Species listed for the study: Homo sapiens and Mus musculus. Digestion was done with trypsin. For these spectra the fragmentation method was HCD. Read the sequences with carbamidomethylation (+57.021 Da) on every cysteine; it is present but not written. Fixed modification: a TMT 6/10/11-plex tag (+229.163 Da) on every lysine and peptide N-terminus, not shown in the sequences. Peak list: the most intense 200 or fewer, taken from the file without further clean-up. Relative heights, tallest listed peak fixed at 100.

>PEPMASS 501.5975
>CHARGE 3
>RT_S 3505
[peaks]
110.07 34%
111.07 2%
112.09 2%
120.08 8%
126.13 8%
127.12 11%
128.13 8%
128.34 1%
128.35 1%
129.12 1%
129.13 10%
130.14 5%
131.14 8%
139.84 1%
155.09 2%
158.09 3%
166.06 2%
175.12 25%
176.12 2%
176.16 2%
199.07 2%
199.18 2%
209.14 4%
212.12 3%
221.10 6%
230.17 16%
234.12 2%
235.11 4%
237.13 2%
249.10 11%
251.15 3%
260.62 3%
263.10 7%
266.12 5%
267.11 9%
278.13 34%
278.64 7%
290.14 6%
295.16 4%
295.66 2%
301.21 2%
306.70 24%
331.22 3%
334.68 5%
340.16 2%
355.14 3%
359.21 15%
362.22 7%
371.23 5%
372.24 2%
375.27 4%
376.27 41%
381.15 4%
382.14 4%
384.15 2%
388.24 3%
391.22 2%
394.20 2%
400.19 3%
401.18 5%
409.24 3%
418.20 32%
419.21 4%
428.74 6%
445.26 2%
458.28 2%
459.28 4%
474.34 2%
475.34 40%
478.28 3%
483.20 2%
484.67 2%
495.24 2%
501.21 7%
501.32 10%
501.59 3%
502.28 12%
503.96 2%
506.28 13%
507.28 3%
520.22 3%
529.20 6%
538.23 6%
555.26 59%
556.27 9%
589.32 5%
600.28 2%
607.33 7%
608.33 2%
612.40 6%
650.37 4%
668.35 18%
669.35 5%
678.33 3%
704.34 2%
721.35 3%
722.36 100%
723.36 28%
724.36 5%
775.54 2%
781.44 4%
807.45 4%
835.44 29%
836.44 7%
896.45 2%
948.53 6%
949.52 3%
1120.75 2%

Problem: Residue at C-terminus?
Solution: It is arginine (R).

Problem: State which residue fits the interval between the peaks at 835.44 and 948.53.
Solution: Observed difference: 113.09. Matching residue: leucine or isoleucine (L/I). Residue mass: 113.08.

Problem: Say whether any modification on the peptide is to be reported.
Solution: No, none.

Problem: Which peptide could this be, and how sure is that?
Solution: EFTDLLHQDR
Conf.: confident

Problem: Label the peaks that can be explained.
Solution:
110.07  immonium H
111.07  immonium H iso1
112.09  immonium R-NH3
120.08  immonium F
126.13  reporter
127.12  reporter
128.13  reporter
129.13  reporter
130.14  reporter
131.14  reporter
158.09  y1-NH3
175.12  y1
176.12  y1 iso1
230.17  whole tag
251.15  int(LH)
266.12  int(HQ)
278.13  y4^2
278.64  y4^2 iso1
290.14  y2
331.22  a1
334.68  y5^2
359.21  b1
381.15  int(HQD)
391.22  y6^2
400.19  y3-H2O
401.18  y3-NH3
418.20  y3
419.21  y3 iso1
478.28  a2
506.28  b2
507.28  b2 iso1
538.23  y4-NH3
555.26  y4
556.27  y4 iso1
589.32  b3-H2O
607.33  b3
608.33  b3 iso1
668.35  y5
669.35  y5 iso1
704.34  b4-H2O
722.36  b4
723.36  b4 iso1
724.36  b4 iso2
781.44  y6
807.45  a5
835.44  b5
836.44  b5 iso1
896.45  y7
948.53  b6